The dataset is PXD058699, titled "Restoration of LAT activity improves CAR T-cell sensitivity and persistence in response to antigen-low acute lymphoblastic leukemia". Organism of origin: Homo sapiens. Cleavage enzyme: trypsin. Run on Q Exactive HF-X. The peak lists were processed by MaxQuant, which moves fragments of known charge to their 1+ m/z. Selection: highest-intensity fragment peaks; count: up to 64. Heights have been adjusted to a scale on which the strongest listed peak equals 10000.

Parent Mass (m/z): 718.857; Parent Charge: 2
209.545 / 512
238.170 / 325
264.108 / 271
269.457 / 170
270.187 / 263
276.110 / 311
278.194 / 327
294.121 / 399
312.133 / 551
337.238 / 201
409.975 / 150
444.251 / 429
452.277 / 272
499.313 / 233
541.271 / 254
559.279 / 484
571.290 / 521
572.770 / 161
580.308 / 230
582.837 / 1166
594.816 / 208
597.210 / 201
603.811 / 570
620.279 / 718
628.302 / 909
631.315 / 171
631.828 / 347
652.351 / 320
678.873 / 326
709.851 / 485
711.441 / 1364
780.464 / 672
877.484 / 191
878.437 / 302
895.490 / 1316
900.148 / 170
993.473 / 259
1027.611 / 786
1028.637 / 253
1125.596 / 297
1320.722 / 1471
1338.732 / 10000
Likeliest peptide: SSHK[Label:2H(4)]DS[Phospho]PR[Label:13C(6)]DVSK[Label:2H(4)] (firm, 99%)
Chemical formula: C48[13C]6H84[2H]8N19O24P; Monoisotopic mass: 1435.7004 Da; Share of listed intensity explained: 37%; Protein: U2 snRNP-associated SURP motif-containing protein (U2SURP, O15042); Location: 969-980; Protein's organism: Homo sapiens; Residues the ladder does not order: P7-D9, S11-K12
Peaks accounted for: 238.170 -> y2; 294.121 -> b3-18; 312.133 -> b3; 337.238 -> y3; 444.251 -> b4; 541.271 -> b5-18; 559.279 -> b5; 582.837 -> y10-98^2; 628.302 -> b6-98; 631.828 -> y10^2; 709.851 -> prec-18^2; 711.441 -> y6; 780.464 -> y7-98; 878.437 -> y7; 895.490 -> y8-98; 993.473 -> y8; 1027.611 -> y9-98; 1125.596 -> y9